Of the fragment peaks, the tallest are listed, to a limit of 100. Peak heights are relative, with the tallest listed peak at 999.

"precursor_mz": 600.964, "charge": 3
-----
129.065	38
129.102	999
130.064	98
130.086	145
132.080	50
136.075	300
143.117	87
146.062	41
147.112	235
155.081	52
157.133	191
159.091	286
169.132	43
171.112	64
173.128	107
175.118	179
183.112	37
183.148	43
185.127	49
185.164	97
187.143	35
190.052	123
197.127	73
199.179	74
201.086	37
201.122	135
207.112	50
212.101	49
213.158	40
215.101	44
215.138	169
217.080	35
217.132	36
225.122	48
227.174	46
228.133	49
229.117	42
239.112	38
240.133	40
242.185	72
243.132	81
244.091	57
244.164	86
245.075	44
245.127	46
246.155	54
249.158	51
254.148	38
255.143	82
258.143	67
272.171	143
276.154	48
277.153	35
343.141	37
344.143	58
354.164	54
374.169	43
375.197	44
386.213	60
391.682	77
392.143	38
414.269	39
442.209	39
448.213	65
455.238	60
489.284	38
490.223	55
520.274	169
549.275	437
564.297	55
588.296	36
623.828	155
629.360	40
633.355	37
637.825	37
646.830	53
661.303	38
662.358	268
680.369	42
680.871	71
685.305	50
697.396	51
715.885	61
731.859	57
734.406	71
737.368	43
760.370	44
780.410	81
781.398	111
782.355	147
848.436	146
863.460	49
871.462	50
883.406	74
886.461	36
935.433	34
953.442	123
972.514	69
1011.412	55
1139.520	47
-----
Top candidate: LGFHPGQSEWIYNPR
Conf.: secure, 99%
Modified residues: none
Calculated mass: 1799.8744 Da
Matched intensity: 27%
Bonds covered: 9 of 14
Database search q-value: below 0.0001
Protein: peptidylprolyl isomerase (PPWD1, A0A671WNU3)
Organism: Sparus aurata
Precursor neutral mass: 1799.870 Da
Order not fixed by the main ion series: L1-G2, F3-H4, P5-Q7, S8-E9
Peak assignments:
175.118: y1
272.171: y2
386.213: y3
549.275: y4
662.358: y5
848.436: y6
171.112: b2
455.238: b4
737.368: b7
953.442: b9
1139.520: b10
255.143: y2-NH3
935.433: b9-H2O
143.117: a2
136.075: imm. Y
159.091: imm. W
Another precursor seems to contribute: LKVDEFVTHTLPFEK/3 at m/z 601.66, with y1 147.112, b2 242.185, y2 276.154, y4 520.274, y5 633.355, y6 734.406, y7 871.462, y8 972.514

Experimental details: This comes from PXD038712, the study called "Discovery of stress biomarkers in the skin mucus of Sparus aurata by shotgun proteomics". Species sampled: Sparus aurata. The sample: material: skin mucus; treatment: hypoxia. Protein digestion was performed with trypsin. Acquired on Q Exactive.